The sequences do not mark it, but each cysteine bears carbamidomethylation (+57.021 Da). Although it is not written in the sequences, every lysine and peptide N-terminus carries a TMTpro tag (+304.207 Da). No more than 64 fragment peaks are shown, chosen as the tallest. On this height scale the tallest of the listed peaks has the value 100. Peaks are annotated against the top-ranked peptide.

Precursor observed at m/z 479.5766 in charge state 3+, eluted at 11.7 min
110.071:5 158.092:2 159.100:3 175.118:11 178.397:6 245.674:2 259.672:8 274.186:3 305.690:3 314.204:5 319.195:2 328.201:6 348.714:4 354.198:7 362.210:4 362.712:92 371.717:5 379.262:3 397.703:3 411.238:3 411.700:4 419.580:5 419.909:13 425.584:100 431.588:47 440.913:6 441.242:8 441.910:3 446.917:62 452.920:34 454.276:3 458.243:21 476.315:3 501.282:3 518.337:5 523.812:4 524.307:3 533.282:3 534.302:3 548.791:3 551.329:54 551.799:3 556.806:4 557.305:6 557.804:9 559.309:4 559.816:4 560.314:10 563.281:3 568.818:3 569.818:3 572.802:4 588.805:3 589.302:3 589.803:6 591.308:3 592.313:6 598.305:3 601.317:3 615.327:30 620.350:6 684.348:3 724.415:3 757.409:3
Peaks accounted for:
| m/z | ion |
|---|---|
| 175.118 | y1 +R |
| 274.186 | y2 +V |
| 615.327 | y5 +PPM(ox) |
| 518.337 | b2 +GR |
| 259.672 | b2++ |
| 328.201 | b3++ +H |
| 411.700 | b4++ +S(ph) |
| 158.092 | y1-NH3 |
| 454.276 | y4-CH4SO |
| 551.329 | y5-CH4SO |
| 598.305 | y5-NH3 |
| 684.348 | y6-H3PO4 |
| 319.195 | b3-H2O++ |
| 724.415 | b4-H3PO4 |
| 362.712 | b4-H3PO4++ |
| 411.238 | b5-H3PO4++ |
| 533.282 | b7-H3PO4++ |
| 446.917 | prec-H3PO4+++ |
| 458.243 | prec-CH4SO+++ |
| 110.071 | Imm-H |
First choice: GRHS(ph)PPM(ox)VR
Match confidence: 99%
Alternative assignments: nothing close
Precursor mass error: -0.0 ppm
Cleavages seen: 5 of 8
Precursor neutral mass: 1435.708 Da
Specificity: one end was not made by the enzyme
Residues whose order the peaks leave open: G1-R2, P5-M7

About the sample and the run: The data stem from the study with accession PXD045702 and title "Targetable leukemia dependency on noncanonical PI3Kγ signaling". Sampled organism(s): Homo sapiens. Protease for the digest: trypsin. How were the spectra acquired? On Orbitrap Fusion Lumos, using HCD.